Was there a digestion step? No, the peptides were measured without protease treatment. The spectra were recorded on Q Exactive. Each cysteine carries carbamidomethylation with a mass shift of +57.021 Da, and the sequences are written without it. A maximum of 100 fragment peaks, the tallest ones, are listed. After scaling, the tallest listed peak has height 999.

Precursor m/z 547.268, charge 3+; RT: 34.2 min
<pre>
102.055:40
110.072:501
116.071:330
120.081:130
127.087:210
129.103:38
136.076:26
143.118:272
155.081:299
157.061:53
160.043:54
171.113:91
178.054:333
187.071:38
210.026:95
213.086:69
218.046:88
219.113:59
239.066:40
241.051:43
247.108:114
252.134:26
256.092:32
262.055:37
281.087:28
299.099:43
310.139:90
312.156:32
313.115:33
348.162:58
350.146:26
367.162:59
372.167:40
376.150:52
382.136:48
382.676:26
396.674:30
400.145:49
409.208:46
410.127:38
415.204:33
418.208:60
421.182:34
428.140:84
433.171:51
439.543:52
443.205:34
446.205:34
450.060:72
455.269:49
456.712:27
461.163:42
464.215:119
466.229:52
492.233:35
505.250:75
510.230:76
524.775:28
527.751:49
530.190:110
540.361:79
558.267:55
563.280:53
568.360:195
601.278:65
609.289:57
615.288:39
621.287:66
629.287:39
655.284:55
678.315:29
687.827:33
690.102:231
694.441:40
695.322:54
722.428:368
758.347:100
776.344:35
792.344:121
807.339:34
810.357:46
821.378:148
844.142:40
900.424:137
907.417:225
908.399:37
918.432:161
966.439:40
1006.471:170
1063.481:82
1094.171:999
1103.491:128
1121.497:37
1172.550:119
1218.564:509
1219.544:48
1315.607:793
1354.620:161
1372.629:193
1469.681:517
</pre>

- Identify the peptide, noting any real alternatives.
  GLPGPPDVPDHAAYHP (99%)

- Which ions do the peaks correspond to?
  1315.607 = y12; 1469.681 = y14; 1218.564 = y11; 110.072 = imm(H); 116.071 = y1; 143.118 = a2; 907.417 = y8; 1372.629 = y13; 1006.471 = y9; 1354.620 = y13-H2O; 1103.491 = y10-H2O; 792.344 = y7-H2O; 464.215 = int(PGPPD); 171.113 = b2; 310.139 = int(PPD); 621.287 = int(PPDVPD); 367.162 = int(GPPD); 348.162 = y6++; 655.284 = int(PDHAAY); 558.267 = y5; 695.322 = y6; 563.280 = int(PGPPDV); 810.357 = y7; 409.208 = int(PPDV); 372.167 = int(AYH); 1121.497 = y10; 443.205 = int(HAAY); 421.182 = int(PDHA); 312.156 = int(PDV); 396.674 = y7-H2O++; 350.146 = int(PDH); 252.134 = int(PGP); 136.076 = imm(Y)